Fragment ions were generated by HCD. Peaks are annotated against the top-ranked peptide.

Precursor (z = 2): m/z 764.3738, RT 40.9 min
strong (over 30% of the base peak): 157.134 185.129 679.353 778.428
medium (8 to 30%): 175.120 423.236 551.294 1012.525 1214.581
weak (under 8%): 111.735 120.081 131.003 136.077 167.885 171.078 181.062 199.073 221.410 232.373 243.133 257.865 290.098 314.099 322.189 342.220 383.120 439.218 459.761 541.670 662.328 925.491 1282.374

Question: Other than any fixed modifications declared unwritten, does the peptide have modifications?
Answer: No, nothing to report.

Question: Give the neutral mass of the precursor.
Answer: Mass (neutral) 1526.733 Da, computed as (m/z − 1.00728) × 2.

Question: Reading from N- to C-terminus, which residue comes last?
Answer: R = arginine.

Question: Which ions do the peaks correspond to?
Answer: 157.134 -> a2, 185.129 -> b2, 778.428 -> y6, 679.353 -> y5, 423.236 -> y3, 551.294 -> y4, 1012.525 -> y8, 175.120 -> y1, 1214.581 -> y10, 925.491 -> y7, 120.081 -> immonium F, 322.189 -> y2, 662.328 -> y5-NH3, 243.133 -> int IE, 290.098 -> int SDS

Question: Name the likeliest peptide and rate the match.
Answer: AIESDSFVQQTFR (confident, 99%)